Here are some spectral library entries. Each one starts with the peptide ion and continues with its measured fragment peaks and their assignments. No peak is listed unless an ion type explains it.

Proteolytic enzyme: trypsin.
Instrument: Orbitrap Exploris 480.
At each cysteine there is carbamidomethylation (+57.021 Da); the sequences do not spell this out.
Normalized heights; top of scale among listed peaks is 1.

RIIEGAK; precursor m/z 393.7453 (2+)
129.1021 (0.67) [y1-H2O+] 130.0862 (0.55) [y1-NH3+] 147.1127 (0.61) [y1+] 200.1396 (0.07) [y2-H2O+]
218.1504 (0.05) [y2+] 256.6641 (0.03) [b4++] 258.1088 (0.05) [int EGA] 275.1720 (0.08) [y3+]
383.2766 (0.07) [b3+] 384.7411 (0.03) [precursor-H2O++] 484.3229 (0.07) [a4+] 512.3188 (0.21) [b4+]
541.3449 (0.06) [a5+] 552.3159 (0.05) [b5-NH3+] 569.3405 (0.44) [b5+] 612.3823 (0.60) [a6+]
623.3493 (0.05) [b6-NH3+] 640.3770 (0.43) [b6+] 786.4828 (1.00) [precursor+]
Conf.: 90%